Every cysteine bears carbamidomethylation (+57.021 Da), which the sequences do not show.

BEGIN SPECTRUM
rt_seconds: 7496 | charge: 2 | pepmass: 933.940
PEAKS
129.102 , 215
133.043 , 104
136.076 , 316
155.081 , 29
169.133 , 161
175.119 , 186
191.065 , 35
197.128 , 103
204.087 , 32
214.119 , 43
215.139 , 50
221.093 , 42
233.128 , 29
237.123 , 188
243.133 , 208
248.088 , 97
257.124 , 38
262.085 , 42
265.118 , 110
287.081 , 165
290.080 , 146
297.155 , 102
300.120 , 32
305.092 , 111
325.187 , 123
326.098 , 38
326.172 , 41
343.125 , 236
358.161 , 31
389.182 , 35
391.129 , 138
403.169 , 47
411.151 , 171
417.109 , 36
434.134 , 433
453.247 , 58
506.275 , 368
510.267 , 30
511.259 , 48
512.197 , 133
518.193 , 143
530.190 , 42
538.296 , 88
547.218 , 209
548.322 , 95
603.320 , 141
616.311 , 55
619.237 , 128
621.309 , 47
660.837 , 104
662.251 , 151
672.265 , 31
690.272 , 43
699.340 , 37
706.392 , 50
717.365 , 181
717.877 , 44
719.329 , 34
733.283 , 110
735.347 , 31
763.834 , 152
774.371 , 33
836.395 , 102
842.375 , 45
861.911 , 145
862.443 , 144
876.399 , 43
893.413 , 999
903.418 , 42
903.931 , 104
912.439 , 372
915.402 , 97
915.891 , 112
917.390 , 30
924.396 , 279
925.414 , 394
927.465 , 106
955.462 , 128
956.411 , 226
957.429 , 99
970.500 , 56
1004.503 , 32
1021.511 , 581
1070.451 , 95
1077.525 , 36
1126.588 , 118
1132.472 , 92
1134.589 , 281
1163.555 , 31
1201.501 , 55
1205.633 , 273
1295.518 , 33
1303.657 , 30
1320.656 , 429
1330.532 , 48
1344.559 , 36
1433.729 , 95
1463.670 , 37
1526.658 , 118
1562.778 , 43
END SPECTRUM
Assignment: [Carbamyl]-TCEIDALKGTNDSLMR
How sure: 99%
Formula: C74H127N23O29S2
Matched intensity: 50%
Source protein: Desmin (DES, P17661)
Residues: 332-347
Peak identities:
175.119: y1
506.275: y4
621.309: y5
735.347: y6
836.395: y7
893.413: y8
1021.511: y9
511.259: y9++
1134.589: y10
1205.633: y11
603.320: y11++
1320.656: y12
660.837: y12++
1433.729: y13
1562.778: y14
861.911: y15++
305.092: b2
434.134: b3
547.218: b4
662.251: b5
733.283: b6
287.081: b2-H2O
957.429: b8-NH3
925.414: p-NH3++
215.139: EI-CO internal
243.133: EI internal
262.085: CE-CO internal
290.080: CE internal
358.161: EID internal
518.193: CEID internal
133.043: immonium C(cam)

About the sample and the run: The specimen is from Homo sapiens. Experimental condition: material: saphenous vein tissue; clinical group: varicose vein; extract: 4 M guanidine hydrochloride extract. Fragmentation | HCD.